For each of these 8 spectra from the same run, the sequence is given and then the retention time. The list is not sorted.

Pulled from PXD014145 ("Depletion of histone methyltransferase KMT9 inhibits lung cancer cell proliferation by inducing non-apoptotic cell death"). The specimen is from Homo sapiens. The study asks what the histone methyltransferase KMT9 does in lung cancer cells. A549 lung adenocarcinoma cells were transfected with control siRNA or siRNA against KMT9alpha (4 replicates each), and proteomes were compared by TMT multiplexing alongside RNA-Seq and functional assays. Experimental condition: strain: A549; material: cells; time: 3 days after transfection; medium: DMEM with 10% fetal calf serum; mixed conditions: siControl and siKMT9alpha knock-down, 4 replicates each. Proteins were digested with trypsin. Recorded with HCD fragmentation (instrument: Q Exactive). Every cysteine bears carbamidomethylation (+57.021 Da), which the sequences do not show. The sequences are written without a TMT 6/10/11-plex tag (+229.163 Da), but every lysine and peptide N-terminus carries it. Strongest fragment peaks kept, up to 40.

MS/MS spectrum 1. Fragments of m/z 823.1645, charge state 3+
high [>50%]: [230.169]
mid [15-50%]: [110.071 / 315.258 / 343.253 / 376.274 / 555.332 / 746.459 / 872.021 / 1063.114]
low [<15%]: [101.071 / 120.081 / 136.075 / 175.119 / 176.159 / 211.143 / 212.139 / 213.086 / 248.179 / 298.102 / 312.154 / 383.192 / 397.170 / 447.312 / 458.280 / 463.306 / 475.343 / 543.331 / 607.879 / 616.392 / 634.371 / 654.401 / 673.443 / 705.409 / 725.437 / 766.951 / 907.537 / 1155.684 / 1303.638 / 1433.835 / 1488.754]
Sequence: IPDVAPIVSDQKPSVSK, probability 0.99
Annotated peaks: Q immonium 101.071, internal PI 211.143, internal PD 213.086, tag ion 230.169, internal PDV 312.154, a1 315.258, b1 343.253, y1 376.274, internal PDVA 383.192, y2 463.306, b3 555.332, y7-17(2+) 607.879, y7(2+) 616.392, b4 654.401, b5 725.437, y5 746.459, y10(2+) 766.951, y12(2+) 872.021, y13(2+) 907.537, y16(2+) 1063.114, y9 1433.835
Elution time: 51.6 minutes

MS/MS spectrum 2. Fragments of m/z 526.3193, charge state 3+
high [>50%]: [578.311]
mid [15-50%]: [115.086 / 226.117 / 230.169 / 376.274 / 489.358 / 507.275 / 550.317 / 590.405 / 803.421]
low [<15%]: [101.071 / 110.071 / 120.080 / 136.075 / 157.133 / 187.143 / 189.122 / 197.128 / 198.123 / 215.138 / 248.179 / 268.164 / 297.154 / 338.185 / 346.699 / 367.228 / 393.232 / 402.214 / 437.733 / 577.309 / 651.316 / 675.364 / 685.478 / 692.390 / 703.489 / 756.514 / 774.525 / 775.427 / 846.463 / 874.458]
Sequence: YGGAPQALTLK, probability 0.99
Annotated peaks: Q immonium 101.071, Y immonium 136.075, internal LT-28 187.143, internal LT-18 197.128, internal PQ-28 198.123, internal LT 215.138, internal PQ 226.117, tag ion 230.169, internal APQ 297.154, y1 376.274, b1 393.232, y2 489.358, b3 507.275, a4 550.317, b4 578.311, y3 590.405, b5 675.364, y4-18 685.478, y4 703.489, y5-18 756.514, y5 774.525, a6 775.427, b6 803.421, a7 846.463, b7 874.458
Elution time: 45.6 minutes

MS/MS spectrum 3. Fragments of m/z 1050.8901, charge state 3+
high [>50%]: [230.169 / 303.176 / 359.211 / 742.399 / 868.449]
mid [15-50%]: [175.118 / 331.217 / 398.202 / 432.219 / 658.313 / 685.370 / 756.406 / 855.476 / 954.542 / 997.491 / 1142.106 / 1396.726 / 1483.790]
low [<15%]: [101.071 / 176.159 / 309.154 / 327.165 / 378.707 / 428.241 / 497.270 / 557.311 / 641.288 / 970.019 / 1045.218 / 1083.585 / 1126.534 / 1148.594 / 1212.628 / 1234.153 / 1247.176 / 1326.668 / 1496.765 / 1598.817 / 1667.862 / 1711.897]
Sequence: EPTQAVVEEQVLDKEEPLPEEQR, probability 0.99
Annotated peaks: Q immonium 101.071, y1 175.118, tag ion 230.169, y2 303.176, internal PTQ-18 309.154, internal PTQ 327.165, a1 331.217, b1 359.211, internal PTQA 398.202, y3 432.219, internal PTQAV 497.270, b3 557.311, y5-17 641.288, y5 658.313, b4 685.370, y10(2+) 742.399, b5 756.406, b6 855.476, y7 868.449, b7 954.542, y14(2+) 970.019, y8 997.491, precursor-17(3+) 1045.218, b8 1083.585, y9 1126.534, b16(2+) 1142.106, y17(2+) 1148.594, b9 1212.628, b18(2+) 1247.176, y22(2+) 1396.726, y10 1483.790, y11 1598.817, b13 1667.862, y12 1711.897
Elution time: 50.1 minutes

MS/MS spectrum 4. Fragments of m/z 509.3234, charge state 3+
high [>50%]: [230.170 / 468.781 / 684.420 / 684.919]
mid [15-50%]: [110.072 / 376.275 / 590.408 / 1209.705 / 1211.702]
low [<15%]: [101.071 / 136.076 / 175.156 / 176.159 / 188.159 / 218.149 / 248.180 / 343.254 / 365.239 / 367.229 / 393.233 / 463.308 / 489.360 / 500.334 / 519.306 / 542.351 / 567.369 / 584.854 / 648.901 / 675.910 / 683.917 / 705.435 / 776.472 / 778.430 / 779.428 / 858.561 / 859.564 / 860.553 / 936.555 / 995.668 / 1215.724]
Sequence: YKADTLK, probability 0.99
Annotated peaks: Y immonium 136.076, tag ion 230.170, a1 365.239, y1 376.275, b1 393.233, b4(2+) 468.781, y2 489.360, b5(2+) 519.306, y6(2+) 567.369, y3 590.408, y4 705.435, y5 776.472, b4 936.555
Elution time: 29.4 minutes

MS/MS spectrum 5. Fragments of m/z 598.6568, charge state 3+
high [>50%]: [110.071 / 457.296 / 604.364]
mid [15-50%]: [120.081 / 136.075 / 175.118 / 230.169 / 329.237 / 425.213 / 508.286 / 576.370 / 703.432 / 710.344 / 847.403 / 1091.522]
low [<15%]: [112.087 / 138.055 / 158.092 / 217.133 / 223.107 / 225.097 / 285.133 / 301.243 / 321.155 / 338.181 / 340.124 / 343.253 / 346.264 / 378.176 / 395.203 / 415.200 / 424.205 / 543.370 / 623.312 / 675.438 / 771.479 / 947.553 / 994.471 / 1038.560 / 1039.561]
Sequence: VQFVPFHSDLGYR, probability 0.99
Annotated peaks: H immonium 110.071, R-17 immonium 112.087, F immonium 120.081, Y immonium 136.075, y1-17 158.092, y1 175.118, internal HS 225.097, tag ion 230.169, internal FH 285.133, a1 301.243, y2-17 321.155, b1 329.237, y2 338.181, internal HSD 340.124, y3-17 378.176, y3 395.203, y7-18(2+) 415.200, y7(2+) 424.205, b2 457.296, y4 508.286, a3 576.370, b3 604.364, y5 623.312, a4 675.438, b4 703.432, y6 710.344, y7 847.403, b6 947.553, y8 994.471, y9 1091.522
Elution time: 50.9 minutes

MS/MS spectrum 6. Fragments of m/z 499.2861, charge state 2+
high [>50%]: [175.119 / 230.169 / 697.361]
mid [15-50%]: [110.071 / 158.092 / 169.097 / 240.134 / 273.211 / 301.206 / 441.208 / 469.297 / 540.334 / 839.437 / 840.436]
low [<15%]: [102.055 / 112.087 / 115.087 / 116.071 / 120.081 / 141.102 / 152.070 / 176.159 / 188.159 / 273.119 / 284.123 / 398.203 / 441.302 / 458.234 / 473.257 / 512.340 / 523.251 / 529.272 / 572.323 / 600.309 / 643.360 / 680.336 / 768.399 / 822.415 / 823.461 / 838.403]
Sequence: APAAPADR, probability 0.99
Annotated peaks: R-17 immonium 112.087, internal PA-28 141.102, y1-17 158.092, internal PA 169.097, y1 175.119, tag ion 230.169, internal PAA 240.134, y2-17 273.119, a1 273.211, internal PAD 284.123, b1 301.206, y4-17 441.208, a3 441.302, y4 458.234, b3 469.297, a4 512.340, internal PAAPAD 523.251, y5 529.272, b4 540.334, y6 600.309, y7-17 680.336, y7 697.361
Elution time: 15.2 minutes

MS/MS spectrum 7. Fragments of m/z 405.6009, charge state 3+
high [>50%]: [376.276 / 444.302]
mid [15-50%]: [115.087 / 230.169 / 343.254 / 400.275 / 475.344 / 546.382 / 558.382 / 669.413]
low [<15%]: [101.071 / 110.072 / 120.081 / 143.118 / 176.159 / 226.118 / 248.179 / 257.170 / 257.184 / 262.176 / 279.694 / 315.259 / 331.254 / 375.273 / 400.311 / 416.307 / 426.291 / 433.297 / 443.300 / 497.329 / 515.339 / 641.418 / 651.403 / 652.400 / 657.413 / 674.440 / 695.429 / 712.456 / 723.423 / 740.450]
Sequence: LTPQAVK, probability 0.99
Annotated peaks: Q immonium 101.071, internal PQ 226.118, tag ion 230.169, a1 315.259, b1 343.254, y1 376.276, a2 416.307, b2-18 426.291, b2 444.302, y2 475.344, y3 546.382, a4 641.418, b4-18 651.403, y4-17 657.413, b4 669.413, y4 674.440, a5 712.456, b5-17 723.423, b5 740.450
Elution time: 34.8 minutes

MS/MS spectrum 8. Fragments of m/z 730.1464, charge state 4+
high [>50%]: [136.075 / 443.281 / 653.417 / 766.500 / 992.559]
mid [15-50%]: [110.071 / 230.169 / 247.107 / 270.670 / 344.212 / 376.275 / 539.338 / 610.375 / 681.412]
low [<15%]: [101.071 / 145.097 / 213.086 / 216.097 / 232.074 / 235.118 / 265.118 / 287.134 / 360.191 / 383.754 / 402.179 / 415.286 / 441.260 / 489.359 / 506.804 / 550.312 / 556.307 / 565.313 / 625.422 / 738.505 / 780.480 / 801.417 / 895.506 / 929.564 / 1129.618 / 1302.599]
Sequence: NVPILYTASQACLQHPDVAAYK, probability 0.99
Annotated peaks: Q immonium 101.071, H immonium 110.071, Y immonium 136.075, internal PD 213.086, internal SQ 216.097, tag ion 230.169, internal AC 232.074, internal HP 235.118, internal YT-18 247.107, internal YT 265.118, internal ASQ 287.134, b1 344.212, y1 376.275, internal CLQ 402.179, a2 415.286, b2 443.281, y2 539.338, y8-18(2+) 556.307, y8(2+) 565.313, y3 610.375, a4 625.422, b4 653.417, y4 681.412, a5 738.505, b5 766.500, y5 780.480, y12(2+) 801.417, y6 895.506, b6 929.564, y7 992.559, y8 1129.618
Elution time: 54.8 minutes